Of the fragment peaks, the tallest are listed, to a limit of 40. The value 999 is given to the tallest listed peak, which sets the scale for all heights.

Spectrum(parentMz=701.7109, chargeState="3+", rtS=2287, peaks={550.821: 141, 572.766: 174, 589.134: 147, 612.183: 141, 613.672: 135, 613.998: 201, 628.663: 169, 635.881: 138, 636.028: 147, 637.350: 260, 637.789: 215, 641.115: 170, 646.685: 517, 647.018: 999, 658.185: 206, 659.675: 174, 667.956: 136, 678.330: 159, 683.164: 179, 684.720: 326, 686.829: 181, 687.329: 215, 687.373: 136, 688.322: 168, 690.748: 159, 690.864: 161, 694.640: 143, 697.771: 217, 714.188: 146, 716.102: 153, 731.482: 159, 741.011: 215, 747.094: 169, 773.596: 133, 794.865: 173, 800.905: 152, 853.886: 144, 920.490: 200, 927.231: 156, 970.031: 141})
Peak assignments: [(731.482, "y6"), (572.766, "b9++"), (686.829, "b11++"), (687.329, "b11++ isotope")]
Plausible peptides: {"HFGRSEFPWEVPKKLVF": "low, 60%"}

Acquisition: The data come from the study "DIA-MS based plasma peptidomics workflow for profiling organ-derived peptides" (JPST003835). Biological source: Mus musculus. Sample details: material: liver; extract: endogenous peptide extract. Which protease was used? None; the peptides were measured undigested. The peptides were measured on timsTOF HT.